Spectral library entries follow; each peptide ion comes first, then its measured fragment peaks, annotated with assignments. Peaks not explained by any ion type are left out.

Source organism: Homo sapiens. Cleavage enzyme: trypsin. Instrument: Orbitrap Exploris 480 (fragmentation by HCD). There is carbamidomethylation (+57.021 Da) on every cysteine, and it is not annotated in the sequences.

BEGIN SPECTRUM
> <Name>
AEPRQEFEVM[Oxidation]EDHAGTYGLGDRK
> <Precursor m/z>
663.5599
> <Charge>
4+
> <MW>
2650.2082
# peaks
x: 201.087, RelativeIntensity: 676, label: b2
x: 303.215, RelativeIntensity: 404, label: y2
x: 347.167, RelativeIntensity: 469, label: b6-H2O(2+)
x: 475.264, RelativeIntensity: 1000, label: y4
x: 511.263, RelativeIntensity: 242, label: internal-EPRQ
x: 587.803, RelativeIntensity: 309, label: y11(2+)
x: 645.373, RelativeIntensity: 549, label: y6
x: 711.334, RelativeIntensity: 485, label: b6
x: 751.354, RelativeIntensity: 242, label: y14-CH4SO(2+)
x: 783.360, RelativeIntensity: 533, label: y14(2+)
x: 787.378, RelativeIntensity: 299, label: internal-PRQEFE
x: 817.725, RelativeIntensity: 742, label: y21(3+)
x: 858.421, RelativeIntensity: 594, label: b7
x: 966.497, RelativeIntensity: 486, label: y9
x: 987.456, RelativeIntensity: 592, label: b8
x: 1037.535, RelativeIntensity: 355, label: y10
x: 1290.569, RelativeIntensity: 247, label: y22(2+)
END SPECTRUM
Reliability: 0.99